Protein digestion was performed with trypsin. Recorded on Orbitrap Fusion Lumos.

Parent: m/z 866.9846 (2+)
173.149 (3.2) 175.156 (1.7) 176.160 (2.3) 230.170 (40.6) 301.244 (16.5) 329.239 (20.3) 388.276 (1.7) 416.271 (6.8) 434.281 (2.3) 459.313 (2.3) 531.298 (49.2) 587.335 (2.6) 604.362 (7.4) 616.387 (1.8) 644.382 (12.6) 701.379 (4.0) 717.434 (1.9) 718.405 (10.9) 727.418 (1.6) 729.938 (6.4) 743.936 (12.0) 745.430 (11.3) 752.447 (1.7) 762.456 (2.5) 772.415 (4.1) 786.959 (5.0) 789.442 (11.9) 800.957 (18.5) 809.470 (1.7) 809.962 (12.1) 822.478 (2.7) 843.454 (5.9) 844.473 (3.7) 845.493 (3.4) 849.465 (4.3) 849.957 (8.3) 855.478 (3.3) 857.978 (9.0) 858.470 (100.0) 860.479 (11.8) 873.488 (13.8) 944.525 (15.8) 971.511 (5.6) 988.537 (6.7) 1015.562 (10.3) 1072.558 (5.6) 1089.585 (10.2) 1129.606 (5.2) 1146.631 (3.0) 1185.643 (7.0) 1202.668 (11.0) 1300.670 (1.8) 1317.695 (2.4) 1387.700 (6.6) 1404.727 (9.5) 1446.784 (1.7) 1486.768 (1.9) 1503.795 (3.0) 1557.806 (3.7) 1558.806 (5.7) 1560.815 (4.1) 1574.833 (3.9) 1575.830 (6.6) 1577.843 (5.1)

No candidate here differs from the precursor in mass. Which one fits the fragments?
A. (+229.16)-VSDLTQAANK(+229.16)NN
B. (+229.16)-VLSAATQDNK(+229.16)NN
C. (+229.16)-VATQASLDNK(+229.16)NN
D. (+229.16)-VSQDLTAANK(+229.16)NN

Candidate A.

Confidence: firm, 99%
Labelled peaks: 230.170 is intact tag, 301.244 is a1, 329.239 is b1, 388.276 is a2, 416.271 is b2, 531.298 is b3, 587.335 is y3-NH3, 604.362 is y3, 616.387 is a4, 644.382 is b4, 701.379 is y4-NH3, 717.434 is a5, 718.405 is y4, 727.418 is b5-H2O, 743.936 is b10²⁺, 745.430 is b5, 772.415 is y5-NH3, 789.442 is y5, 800.957 is b11²⁺, 843.454 is y6-NH3, 845.493 is a6, 855.478 is b6-H2O, 857.978 is p-H2O²⁺, 858.470 is p-NH3²⁺, 860.479 is y6, 873.488 is b6, 944.525 is b7, 971.511 is y7-NH3, 988.537 is y7, 1015.562 is b8, 1072.558 is y8-NH3, 1089.585 is y8, 1129.606 is b9, 1185.643 is y9-NH3, 1202.668 is y9, 1300.670 is y10-NH3, 1317.695 is y10, 1387.700 is y11-NH3, 1404.727 is y11